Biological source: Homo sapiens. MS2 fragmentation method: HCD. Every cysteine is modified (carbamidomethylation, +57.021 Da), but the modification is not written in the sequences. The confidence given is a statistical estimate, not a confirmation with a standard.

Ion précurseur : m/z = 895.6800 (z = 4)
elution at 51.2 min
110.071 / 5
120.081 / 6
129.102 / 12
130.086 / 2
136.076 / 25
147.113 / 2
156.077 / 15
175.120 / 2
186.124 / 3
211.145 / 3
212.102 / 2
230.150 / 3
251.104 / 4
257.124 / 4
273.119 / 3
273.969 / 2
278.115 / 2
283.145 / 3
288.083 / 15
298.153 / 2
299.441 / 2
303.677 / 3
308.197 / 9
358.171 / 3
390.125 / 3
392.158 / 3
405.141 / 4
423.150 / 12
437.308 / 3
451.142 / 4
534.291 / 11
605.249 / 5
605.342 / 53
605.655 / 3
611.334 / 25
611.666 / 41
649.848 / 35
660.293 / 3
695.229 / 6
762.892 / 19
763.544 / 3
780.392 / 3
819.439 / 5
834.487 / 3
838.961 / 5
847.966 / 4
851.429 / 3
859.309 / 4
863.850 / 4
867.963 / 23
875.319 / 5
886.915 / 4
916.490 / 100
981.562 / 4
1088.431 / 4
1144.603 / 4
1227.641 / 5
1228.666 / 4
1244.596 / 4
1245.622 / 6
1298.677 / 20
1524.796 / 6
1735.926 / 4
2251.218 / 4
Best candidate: GDDYFNYNVQQTSTNPPLPEPGYFTKPPIAAH via the M+1 peak
How sure: good, 90%
Bond coverage: 15 of 31 | Neutral mass: 3578.691 Da (M+1 peak)
Peak annotations: [(916.490, "y17 2+"), (605.342, "y6"), (611.666, "y17 3+ isotope"), (649.848, "y12 2+"), (136.076, "Y immonium"), (611.334, "y17 3+"), (867.963, "y16 2+"), (1298.677, "y12"), (762.892, "y14 2+"), (156.077, "y1"), (288.083, "b3"), (423.150, "a4"), (534.291, "PPLPE internal"), (308.197, "PPL internal"), (695.229, "b6-NH3"), (1524.796, "y14"), (120.081, "F immonium"), (819.439, "y15 2+"), (875.319, "b7"), (110.071, "H immonium"), (1088.431, "b9"), (451.142, "b4"), (1144.603, "y10"), (257.124, "QQ internal"), (981.562, "y9"), (834.487, "y8"), (211.145, "PL internal"), (230.150, "TK internal"), (392.158, "NYN internal"), (358.171, "QQT internal"), (298.153, "y3"), (212.102, "NP internal"), (278.115, "NY internal")]